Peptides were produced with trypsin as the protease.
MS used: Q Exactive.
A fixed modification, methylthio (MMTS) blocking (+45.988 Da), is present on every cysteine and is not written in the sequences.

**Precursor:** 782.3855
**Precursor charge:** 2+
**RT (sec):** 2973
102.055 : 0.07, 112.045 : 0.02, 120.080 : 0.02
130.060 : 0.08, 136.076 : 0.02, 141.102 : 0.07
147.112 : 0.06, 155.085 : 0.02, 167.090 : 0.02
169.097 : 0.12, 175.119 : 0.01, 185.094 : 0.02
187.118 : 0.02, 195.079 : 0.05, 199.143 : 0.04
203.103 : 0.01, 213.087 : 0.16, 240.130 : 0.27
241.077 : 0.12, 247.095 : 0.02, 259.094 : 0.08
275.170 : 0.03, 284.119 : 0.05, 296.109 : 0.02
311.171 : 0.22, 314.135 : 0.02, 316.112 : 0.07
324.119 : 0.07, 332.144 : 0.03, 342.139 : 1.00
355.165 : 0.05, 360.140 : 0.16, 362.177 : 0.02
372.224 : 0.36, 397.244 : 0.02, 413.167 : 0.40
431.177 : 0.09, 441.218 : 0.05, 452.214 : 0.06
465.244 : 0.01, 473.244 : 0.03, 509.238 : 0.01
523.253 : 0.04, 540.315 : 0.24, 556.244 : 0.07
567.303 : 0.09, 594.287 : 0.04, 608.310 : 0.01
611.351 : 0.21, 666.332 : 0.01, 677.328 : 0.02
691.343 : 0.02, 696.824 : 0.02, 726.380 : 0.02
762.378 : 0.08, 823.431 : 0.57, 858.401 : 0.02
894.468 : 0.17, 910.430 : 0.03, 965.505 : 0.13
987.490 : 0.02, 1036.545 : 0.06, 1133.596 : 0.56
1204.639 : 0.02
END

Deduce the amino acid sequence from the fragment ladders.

Taking the precursor at m/z 782.3855 with its charge of 2+, we get a neutral mass of 1562.756 Da.

y series, C-terminal end first, starting from the mass of water plus a proton (19.018):
y1 147.112: +128.094 = K
y? 275.170: +128.058 = perhaps Q, or A + G (order unknown)
y? 372.224: +97.054 = P
y? 540.315: +168.091 = perhaps A + P (order unknown)
y? 611.351: +71.036 = A
y? 726.380: +115.029 = D
y? 823.431: +97.051 = P
y? 894.468: +71.037 = A
y? 965.505: +71.037 = A
y? 1036.545: +71.040 = A
y? 1133.596: +97.051 = P
y? 1204.639: +71.043 = A
Between the last y ion and the whole peptide (MH+): 359.12 = a stretch that the mass alone does not identify

Series: b; read from: N-terminus; start: a proton (1.007):
b2 259.094: +258.087 = maybe E + E
b3 360.140: +101.046 = T
b4 431.177: +71.037 = A

Putting the steps together: [258.087]TAPAAAPDA[168.091]P[128.058]K. This is not a full sequence.

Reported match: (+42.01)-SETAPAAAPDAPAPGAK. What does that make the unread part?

258.087: (+42.01)-SE, 258.085 by calculation
168.091: PA, 168.090 by calculation
128.058: GA, 128.059 by calculation
Whole peptide: calculated 1562.758 Da, measured 1562.756.

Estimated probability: 99%
Peak identities: {"a1": 102.055, "int AP-CO": 141.102, "y1": 147.112, "int AP": 169.097, "int PD-CO": 185.094, "int PD": 213.087, "b2": 259.094, "y3": 275.170, "int APAA": 311.171, "a3": 332.144, "b3": 360.140, "y4": 372.224, "b4-H2O": 413.167, "b4": 431.177, "int PDAPA": 452.214, "int PAAAPD": 523.253, "y6": 540.315, "y13^2": 567.303, "y7": 611.351, "y8": 726.380, "y9": 823.431, "y10": 894.468, "y11": 965.505, "y12": 1036.545, "y13": 1133.596, "y14": 1204.639}